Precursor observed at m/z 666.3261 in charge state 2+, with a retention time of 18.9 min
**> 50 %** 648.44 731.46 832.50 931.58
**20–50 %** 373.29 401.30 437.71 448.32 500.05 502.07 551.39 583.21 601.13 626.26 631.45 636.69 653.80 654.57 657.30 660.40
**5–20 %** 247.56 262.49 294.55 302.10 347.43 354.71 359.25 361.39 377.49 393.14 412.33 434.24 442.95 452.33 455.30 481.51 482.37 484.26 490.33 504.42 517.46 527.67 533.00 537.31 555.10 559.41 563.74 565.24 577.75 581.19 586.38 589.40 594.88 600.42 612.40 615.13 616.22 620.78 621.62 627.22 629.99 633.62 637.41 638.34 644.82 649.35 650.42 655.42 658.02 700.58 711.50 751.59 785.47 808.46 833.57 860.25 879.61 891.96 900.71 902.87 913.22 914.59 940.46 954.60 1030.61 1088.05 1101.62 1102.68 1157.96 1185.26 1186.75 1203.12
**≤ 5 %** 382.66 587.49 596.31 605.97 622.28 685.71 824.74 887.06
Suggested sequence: TEAVVTAPDGESR
Assignment confidence: 99%
Modifications: none | Chemical formula: C54H90N16O23 | From protein: DNA-directed RNA polymerase subunit beta' (rpoC, A0A4P9C8M9) | Location: 964-976 | Taxon: Eubacterium maltosivorans | Measured neutral mass: 1330.638 Da
Peak identities: 832.50: y8 | 931.58: y9 | 731.46: y7 | 660.40: y6 | 448.32: y4 | 657.30: p-H2O²⁺ | 551.39: y11²⁺ | 401.30: b4 | 373.29: a4 or y3-H2O | 302.10: b3 | 833.57: y8+i | 751.59: b8-H2O | 1101.62: y11 | 1102.68: y11+i | 1030.61: y10

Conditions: Organism: Eubacterium maltosivorans. The peptides result from digestion with trypsin. Measured on LTQ Orbitrap (CID). The fragment scans are low resolution (about ±0.5 m/z).